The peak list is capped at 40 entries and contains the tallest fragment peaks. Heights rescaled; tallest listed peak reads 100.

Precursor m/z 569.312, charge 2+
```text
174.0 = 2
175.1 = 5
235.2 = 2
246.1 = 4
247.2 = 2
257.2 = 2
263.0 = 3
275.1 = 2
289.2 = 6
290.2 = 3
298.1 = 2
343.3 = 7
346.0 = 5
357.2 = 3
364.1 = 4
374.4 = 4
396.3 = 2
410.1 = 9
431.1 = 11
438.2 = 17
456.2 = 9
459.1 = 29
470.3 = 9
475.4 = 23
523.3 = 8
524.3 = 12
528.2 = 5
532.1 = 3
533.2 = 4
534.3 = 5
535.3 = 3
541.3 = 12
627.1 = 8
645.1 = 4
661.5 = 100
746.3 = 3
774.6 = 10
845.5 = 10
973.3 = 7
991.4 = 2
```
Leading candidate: EYAISVTQVK - 0.99
Formula: C51H84N12O17
Matched intensity: 44%
Cleavages seen: 6 of 9
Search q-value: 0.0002
Source protein: Chemotaxis protein CheW (cheW, P39802)
Species: Bacillus subtilis
Peak labels: 246.1 -> y2, 275.1 -> b2-H2O, 357.2 -> y3-NH3, 364.1 -> b3, 374.4 -> y3, 475.4 -> y4, 661.5 -> y6, 774.6 -> y7, 845.5 -> y8

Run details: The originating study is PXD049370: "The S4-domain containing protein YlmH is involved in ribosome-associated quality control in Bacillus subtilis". Sample origin: Bacillus subtilis subsp. subtilis str. 168. Conditions of this sample: strain: 168; material: cells; medium: LB; extract: anti-FLAG affinity pull-down, in-gel tryptic digest. Digest: trypsin. Instrument for these spectra: Q Exactive Plus. Fragments were measured at unit resolution, so match them within 0.5 m/z.